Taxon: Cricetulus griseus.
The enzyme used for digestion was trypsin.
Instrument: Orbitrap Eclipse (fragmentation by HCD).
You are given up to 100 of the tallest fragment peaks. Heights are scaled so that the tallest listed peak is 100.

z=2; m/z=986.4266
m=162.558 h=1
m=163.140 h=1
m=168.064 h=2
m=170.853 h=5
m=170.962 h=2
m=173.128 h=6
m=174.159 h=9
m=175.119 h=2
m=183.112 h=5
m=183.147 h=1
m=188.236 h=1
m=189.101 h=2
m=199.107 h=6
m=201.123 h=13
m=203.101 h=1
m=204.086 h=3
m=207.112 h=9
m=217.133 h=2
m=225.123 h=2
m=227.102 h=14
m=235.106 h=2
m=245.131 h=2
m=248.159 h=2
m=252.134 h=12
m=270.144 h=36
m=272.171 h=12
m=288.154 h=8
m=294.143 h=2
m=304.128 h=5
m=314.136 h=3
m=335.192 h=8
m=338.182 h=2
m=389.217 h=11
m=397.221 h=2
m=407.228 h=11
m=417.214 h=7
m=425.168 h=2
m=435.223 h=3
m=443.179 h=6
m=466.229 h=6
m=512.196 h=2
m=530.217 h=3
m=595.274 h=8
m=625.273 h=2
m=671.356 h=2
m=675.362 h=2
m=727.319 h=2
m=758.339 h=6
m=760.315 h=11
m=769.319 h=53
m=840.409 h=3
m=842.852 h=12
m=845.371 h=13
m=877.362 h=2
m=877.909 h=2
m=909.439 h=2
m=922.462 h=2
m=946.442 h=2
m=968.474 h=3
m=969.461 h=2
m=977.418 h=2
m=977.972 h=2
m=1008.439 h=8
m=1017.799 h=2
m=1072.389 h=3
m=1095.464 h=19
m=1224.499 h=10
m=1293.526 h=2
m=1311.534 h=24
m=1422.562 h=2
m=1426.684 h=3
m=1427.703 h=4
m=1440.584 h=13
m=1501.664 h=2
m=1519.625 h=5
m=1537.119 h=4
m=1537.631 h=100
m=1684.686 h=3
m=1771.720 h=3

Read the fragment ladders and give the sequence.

Precursor (2+) at m/z 986.4266: neutral mass 1970.839 Da.

y series | from C-terminus | start H2O + H+ (19.018):
y2 248.159: +229.141 = a gap that could be K + T
y3 335.192: +87.033 = S
y4 466.229: +131.037 = M
y5 595.274: +129.045 = E
y6 758.339: +163.065 = Y
y7 845.371: +87.032 = S
y8 1008.439: +163.068 = Y
y9 1095.464: +87.025 = S
y10 1224.499: +129.035 = E
y11 1311.534: +87.035 = S
y12 1440.584: +129.050 = E
y13 1537.631: +97.047 = P
y14 1684.686: +147.055 = F
y15 1771.720: +87.034 = S
From the last y ion up to MH+: 200.13 = a gap that could be L/I + S, or T + V

The b series is read from the N-terminus and starts from a proton (1.007):
b2 201.123: +200.116 = a gap that could be L/I + S, or T + V
b3 288.154: +87.031 = S
b4 435.223: +147.069 = F

From these steps alone: <200.116>SFPESESYSYEMS<229.141>.

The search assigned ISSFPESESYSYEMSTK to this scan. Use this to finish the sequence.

200.116 = IS (calculated 200.116)
229.141 = TK (calculated 229.143)
Peptide mass: 1970.846 Da (calculated).

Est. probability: 99%
Ions assigned:
  173.13 a2
  183.11 b2-H2O
  199.11 int PE-CO
  201.12 b2
  207.11 int SF-CO
  227.10 int PE
  235.11 int SF
  248.16 y2
  270.14 b3-H2O
  288.15 b3
  314.14 int PES
  335.19 y3
  407.23 a4
  417.21 b4-H2O
  435.22 b4
  443.18 int PESE
  466.23 y4
  595.27 y5
  758.34 y6
  760.32 y13-H2O^2
  769.32 y13^2
  842.85 y14^2
  845.37 y7
  877.36 y15-H2O^2
  977.42 precursor-H2O^2
  1008.44 y8
  1095.46 y9
  1224.50 y10
  1293.53 y11-H2O
  1311.53 y11
  1422.56 y12-H2O
  1440.58 y12
  1519.63 y13-H2O
  1537.63 y13
  1684.69 y14
  1771.72 y15